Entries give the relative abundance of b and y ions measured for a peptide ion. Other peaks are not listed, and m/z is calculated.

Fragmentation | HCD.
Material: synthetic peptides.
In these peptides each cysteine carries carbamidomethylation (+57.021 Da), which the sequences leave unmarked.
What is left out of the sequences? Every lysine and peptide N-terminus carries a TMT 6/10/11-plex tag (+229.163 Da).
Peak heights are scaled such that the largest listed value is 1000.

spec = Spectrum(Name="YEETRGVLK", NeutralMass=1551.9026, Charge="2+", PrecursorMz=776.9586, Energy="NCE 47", moz=[1177.6415,908.4675,902.5984,752.3664,651.3187,645.4497,588.4282,522.2761,489.3598,454.7374,451.8029,393.2336,376.2757], intensity=[130,200,180,380,780,530,170,930,490,80,190,740,1000], annotation=["b8","b5","y6","b4","b3","y4","y3","b2","y2","b5^2","y6^2","b1","y1"])

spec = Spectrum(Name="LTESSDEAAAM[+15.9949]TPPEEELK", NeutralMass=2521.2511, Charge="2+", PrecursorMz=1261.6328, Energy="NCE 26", moz=[1949.9211,1775.8571,1660.8301,1531.7875,1460.7504,1452.6726,1389.7133,1351.6249,1318.6761,1204.5895,1171.6407,1133.5524,1070.5931,1062.5153,991.4781,973.5403,876.4876,862.4355,747.4450,660.3766,618.4024,573.3445,489.3598,444.3019,376.2757,343.2543], intensity=[10,30,60,60,70,240,160,130,80,250,210,280,1000,230,190,100,20,320,120,70,90,130,120,50,210,100], annotation=["y16","y14","y13","y12","y11","b12","y10","b11","y9","b10","y8","b9","y7","b8","b7","y6","y5","b6","y4","b4","y3","b3","y2","b2","y1","b1"])

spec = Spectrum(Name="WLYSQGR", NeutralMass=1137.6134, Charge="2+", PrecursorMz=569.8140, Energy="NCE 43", moz=[907.4875,779.4290,723.3784,692.3969,610.2944,529.3336,447.2310,416.2495,360.1990,232.1404,175.1190], intensity=[30,140,300,310,230,760,210,930,140,260,1000], annotation=["b5","b4","y6","b3","y5","b2","y4","b1","y3","y2","y1"])

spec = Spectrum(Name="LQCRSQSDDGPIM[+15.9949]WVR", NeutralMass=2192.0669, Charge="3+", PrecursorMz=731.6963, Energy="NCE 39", moz=[1319.6211,989.4873,874.4604,867.4111,817.4389,793.8934,737.3513,720.3862,688.8250,660.3061,631.3435,607.3021,602.8007,545.2872,501.7712,471.3128,460.2667,437.7419,409.2231,394.2260,343.2543,274.1874,175.1190], intensity=[20,20,70,40,10,200,130,10,440,1000,80,20,440,50,40,200,120,50,10,130,190,90,510], annotation=["b9","y8","y7","b13^2","y6","b12^2","b11^2","y5","b10^2","y11^2","b3","y4","b8^2","b7^2","b6^2","b2","y3","b5^2","y6^2","b4^2","b1","y2","y1"])

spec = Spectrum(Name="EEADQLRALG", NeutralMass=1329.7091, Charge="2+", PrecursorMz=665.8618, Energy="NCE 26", moz=[972.5109,915.4621,843.4683,802.3781,772.4312,674.3195,657.4042,628.3458,571.8038,559.2925,536.2852,529.3456,488.2554,416.2616,359.2128,189.1234], intensity=[120,90,140,200,40,1000,810,240,110,70,320,20,130,40,110,30], annotation=["y9","b6","y8","b5","y7","b4","y6","b9^2","b8^2","b3","b7^2","y5","b2","y4","b1","y2"])

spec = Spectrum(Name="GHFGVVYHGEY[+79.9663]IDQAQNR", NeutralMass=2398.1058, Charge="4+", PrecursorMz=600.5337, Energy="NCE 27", moz=[956.4351,914.9044,892.4058,886.3936,836.8594,834.8923,787.3252,778.3503,731.3431,705.7935,659.2948,656.8354,637.9591,616.3162,595.2729,563.8034,556.9306,544.2321,519.2360,495.2740,488.2576,438.2260,424.2506,417.2205,413.7423,395.2119,366.1752,364.2081,314.6739,308.6617,289.1619,286.1631,244.6324,212.6289,175.1190], intensity=[100,190,450,70,170,250,60,610,400,80,80,110,160,430,1000,170,110,60,770,60,720,80,590,490,90,50,100,190,350,100,200,80,80,100,150], annotation=["b14^2","y15^2","b13^2","y14^2","y13^2","b12^2","y12^2","b11^2","y6","y11^2","y16^3","b10^2","b14^3","y5","b13^3","b8^2","b12^3","y8^2","b11^3","b7^2","y4","b10^3","b2","y3","b6^2","b9^3","y6^2","b5^2","b4^2","y5^2","y2","b3^2","y4^2","b2^2","y1"])

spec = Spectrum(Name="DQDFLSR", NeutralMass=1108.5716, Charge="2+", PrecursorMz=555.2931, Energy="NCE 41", moz=[848.4351,765.3890,735.3511,637.3304,588.2827,522.3035,473.2557,375.2350,345.1971,262.1510,175.1190], intensity=[70,220,310,40,1000,530,130,50,230,80,450], annotation=["b5","y6","b4","y5","b3","y4","b2","y3","b1","y2","y1"])

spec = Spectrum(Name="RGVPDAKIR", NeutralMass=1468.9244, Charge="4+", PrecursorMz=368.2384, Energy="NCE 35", moz=[825.4780,754.4409,591.8716,542.8375,542.3612,464.7925,443.2928,416.2661,413.2426,394.9168,377.7241,358.7527,323.2341,320.2106,310.1974,288.2030,271.6842,222.1500,193.6393,175.1190], intensity=[20,40,110,60,60,600,20,260,90,410,1000,860,30,20,110,50,90,150,100,400], annotation=["b6","b5","b7^2","y8^2","b3","y6^2","b2","y5^2","b6^2","b7^3","b5^2","y4^2","y3^2","b4^2","y6^3","y2","b3^2","b2^2","b1^2","y1"])